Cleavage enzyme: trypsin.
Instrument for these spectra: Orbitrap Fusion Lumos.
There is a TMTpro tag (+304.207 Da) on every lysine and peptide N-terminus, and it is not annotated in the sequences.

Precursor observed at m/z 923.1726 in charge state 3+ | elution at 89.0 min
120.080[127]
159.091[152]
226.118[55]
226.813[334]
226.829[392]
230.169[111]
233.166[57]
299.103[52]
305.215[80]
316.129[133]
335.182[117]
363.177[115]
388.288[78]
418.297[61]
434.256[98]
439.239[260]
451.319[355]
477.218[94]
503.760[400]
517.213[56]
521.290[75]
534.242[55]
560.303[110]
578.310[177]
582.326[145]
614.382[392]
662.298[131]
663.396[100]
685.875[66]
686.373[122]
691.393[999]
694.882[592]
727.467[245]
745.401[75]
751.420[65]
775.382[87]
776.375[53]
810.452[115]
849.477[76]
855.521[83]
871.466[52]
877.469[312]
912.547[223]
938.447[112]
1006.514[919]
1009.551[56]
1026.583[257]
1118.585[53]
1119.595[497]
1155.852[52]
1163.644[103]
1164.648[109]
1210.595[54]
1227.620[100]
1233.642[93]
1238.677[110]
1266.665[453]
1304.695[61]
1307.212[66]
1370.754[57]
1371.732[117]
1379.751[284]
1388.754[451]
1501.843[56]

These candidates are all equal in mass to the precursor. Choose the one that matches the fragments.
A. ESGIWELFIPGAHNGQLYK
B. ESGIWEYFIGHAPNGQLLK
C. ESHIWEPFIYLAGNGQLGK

Answer: A (ESGIWELFIPGAHNGQLYK). b and y ions matched: 22 for A, 7 for B and 3 for C.

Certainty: very high, 99%
Labelled peaks: 451.32 y_1, 614.38 y_2, 727.47 y_3, 855.52 y_4, 912.55 y_5, 1026.58 y_6, 1163.64 y_7, 582.33 y_7^2, 1388.75 y_10, 694.88 y_10^2, 1501.84 y_11, 751.42 y_11^2, 434.26 b_1, 521.29 b_2, 578.31 b_3, 691.39 b_4, 877.47 b_5, 1006.51 b_6, 1119.60 b_7, 1266.67 b_8, 1379.75 b_9, 871.47 b_13^2, 1009.55 y_6-NH3, 1371.73 y_10-NH3, 686.37 y_10-NH3^2, 560.30 b_3-H2O, 663.40 a_4, 849.48 a_5, 1238.68 a_8, 226.12 int(PGA), 316.13 int(WE), 363.18 int(PGAH), 477.22 int(PGAHN), 534.24 int(PGAHNG), 120.08 imm(F), 159.09 imm(W), 305.22 cleaved tag, 1164.65 y_7 M+1